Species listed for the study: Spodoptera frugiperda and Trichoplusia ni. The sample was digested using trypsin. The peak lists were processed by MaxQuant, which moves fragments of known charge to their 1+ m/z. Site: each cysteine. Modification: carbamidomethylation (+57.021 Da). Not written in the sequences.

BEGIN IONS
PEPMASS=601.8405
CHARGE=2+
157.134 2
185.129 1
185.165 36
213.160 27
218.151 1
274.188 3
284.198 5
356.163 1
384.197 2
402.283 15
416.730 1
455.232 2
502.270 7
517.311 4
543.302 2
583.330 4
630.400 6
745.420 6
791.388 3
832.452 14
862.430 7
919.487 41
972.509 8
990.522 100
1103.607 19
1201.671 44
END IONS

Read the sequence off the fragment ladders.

A precursor at m/z 601.8405 with charge 2+ means a neutral mass of 1201.666 Da.

y series from the C-terminal end, starting value H2O + H+ (19.018):
y 402.283: +383.265 = a gap, left open
y 517.311: +115.028 = D
y 630.400: +113.089 = L/I
y 745.420: +115.020 = D
y 832.452: +87.032 = S
y 919.487: +87.035 = S
y 990.522: +71.035 = A
y 1103.607: +113.085 = L/I
From: last y ion; to: whole peptide (MH+); difference: 99.07 = V

The b-ion series, read from the N-terminus, with a start of 1.007 (one proton):
b2 213.160: +212.153 = perhaps L/I + V (order unknown)
b3 284.198: +71.038 = A

Partial sequence: VLASSDLD{383.265}. Any L could be I.

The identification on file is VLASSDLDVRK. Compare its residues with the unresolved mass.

VRK weighs 383.264, for the gap of 383.265.
Peptide mass: 1201.667 Da (calculated).

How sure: firm, 99%
Labelled peaks: y3 = 402.283, y4 = 517.311, y5 = 630.400, y6 = 745.420, y7 = 832.452, y7²⁺ = 416.730, y8 = 919.487, y9 = 990.522, y10 = 1103.607, b2 = 213.160, b3 = 284.198, y9-H2O = 972.509, y10-H2O²⁺ = 543.302, a2 = 185.165, int. LA-CO = 157.134, int. LA = 185.129